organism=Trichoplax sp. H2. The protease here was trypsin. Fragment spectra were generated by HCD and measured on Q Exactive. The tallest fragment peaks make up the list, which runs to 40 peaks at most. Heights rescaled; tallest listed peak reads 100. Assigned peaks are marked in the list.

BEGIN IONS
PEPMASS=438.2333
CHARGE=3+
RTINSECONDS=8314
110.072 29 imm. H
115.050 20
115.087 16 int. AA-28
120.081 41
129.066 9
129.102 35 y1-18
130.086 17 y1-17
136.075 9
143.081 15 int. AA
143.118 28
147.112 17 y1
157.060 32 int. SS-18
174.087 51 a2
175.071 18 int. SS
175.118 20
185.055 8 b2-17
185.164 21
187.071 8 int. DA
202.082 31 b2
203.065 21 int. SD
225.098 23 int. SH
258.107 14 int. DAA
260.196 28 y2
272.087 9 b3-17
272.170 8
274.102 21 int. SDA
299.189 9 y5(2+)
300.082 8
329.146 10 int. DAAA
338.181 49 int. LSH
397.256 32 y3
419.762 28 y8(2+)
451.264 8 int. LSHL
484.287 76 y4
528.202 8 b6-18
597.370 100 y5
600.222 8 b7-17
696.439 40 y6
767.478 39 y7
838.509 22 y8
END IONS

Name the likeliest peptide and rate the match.
NSSDAAAVLSHLK (prob. 99%)

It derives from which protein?
Aspartate aminotransferase (TRIADDRAFT_51058, B3SB31, Trichoplax adhaerens), residues 272 to 284.